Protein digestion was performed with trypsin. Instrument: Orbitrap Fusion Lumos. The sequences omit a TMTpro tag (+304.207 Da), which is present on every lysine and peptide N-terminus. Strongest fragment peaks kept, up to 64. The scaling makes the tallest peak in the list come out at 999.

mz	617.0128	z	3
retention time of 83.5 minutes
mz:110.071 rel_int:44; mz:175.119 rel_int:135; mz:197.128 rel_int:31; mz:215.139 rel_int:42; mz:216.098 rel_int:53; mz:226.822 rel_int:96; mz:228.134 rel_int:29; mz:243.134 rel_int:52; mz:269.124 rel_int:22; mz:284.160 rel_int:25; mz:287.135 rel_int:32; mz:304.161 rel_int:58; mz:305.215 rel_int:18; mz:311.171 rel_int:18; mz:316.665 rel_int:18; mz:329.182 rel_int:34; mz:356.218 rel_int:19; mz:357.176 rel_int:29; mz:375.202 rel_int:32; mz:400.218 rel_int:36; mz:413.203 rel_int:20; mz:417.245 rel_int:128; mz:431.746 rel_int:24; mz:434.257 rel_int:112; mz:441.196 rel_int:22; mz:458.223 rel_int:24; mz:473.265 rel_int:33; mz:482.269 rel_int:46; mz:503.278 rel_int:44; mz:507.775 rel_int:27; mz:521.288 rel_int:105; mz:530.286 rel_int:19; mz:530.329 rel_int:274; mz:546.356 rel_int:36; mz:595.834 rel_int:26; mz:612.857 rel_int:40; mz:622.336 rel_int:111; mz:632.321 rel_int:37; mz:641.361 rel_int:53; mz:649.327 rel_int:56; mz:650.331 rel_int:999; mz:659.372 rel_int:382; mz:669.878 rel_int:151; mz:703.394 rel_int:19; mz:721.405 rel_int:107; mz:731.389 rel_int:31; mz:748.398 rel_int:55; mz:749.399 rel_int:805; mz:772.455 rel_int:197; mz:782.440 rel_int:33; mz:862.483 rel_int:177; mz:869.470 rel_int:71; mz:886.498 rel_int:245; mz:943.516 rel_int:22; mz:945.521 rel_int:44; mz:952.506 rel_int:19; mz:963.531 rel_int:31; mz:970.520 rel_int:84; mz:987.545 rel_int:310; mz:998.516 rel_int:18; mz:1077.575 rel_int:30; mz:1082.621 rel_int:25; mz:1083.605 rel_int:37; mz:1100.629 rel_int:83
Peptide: ESEVLTNLEILER - 99%
Elemental formula: C74[13C]7H138N18[15N]2O28
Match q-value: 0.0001
Labelled peaks:
- 175.119: y1
- 197.128: internal LT-H2O
- 215.139: internal LT
- 216.098: internal TN
- 228.134: internal NL
- 243.134: internal LE
- 287.135: y2-NH3
- 304.161: y2
- 305.215: tag ion
- 311.171: internal LTN-H2O
- 329.182: internal LTN
- 356.218: internal LEI
- 357.176: internal NLE
- 400.218: y3-NH3
- 417.245: y3
- 434.257: b1
- 458.223: internal TNLE
- 503.278: b2-H2O
- 521.288: b2
- 530.329: y4
- 622.336: a3
- 632.321: b3-H2O
- 641.361: y5-H2O
- 650.331: b3
- 659.372: y5
- 721.405: a4
- 731.389: b4-H2O
- 749.399: b4
- 772.455: y6
- 862.483: b5
- 869.470: y7-NH3
- 886.498: y7
- 945.521: b6-H2O
- 963.531: b6
- 970.520: y8-NH3
- 987.545: y8
- 1077.575: b7
- 1082.621: y9-H2O
- 1083.605: y9-NH3
- 1100.629: y9